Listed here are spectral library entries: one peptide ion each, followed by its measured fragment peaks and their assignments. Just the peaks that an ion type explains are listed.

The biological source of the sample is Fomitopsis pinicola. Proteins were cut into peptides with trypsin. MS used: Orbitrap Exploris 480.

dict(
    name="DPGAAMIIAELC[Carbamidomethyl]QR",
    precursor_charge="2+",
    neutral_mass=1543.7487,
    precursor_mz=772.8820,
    data=[
    (155.081,17,"int(PG)"),
    (175.118,27,"y1"),
    (185.092,16,"a2"),
    (213.087,26,"b2"),
    (270.107,58,"b3"),
    (297.155,19,"int(PGAA)"),
    (341.145,43,"b4"),
    (412.184,50,"b5"),
    (463.203,14,"y3"),
    (543.225,38,"b6"),
    (576.291,24,"y4"),
    (705.341,14,"y5"),
    (776.373,63,"y6"),
    (889.456,100,"y7"),
    (1002.534,64,"y8"),
    (1133.579,55,"y9"),
    (1204.606,65,"y10"),
    (1332.676,14,"y12")
]
)
Assignment confidence: confident

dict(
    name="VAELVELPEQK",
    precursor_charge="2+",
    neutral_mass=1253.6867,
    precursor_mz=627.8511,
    data=[
    (143.117,43,"a2"),
    (171.113,62,"b2"),
    (300.156,52,"b3"),
    (314.171,20,"int(AEL)"),
    (355.161,23,"int(PEQ)"),
    (501.268,100,"y4"),
    (614.347,31,"y5"),
    (743.396,22,"y6"),
    (842.462,33,"y7"),
    (955.542,22,"y8"),
    (1084.594,19,"y9")
]
)
Assignment confidence: confident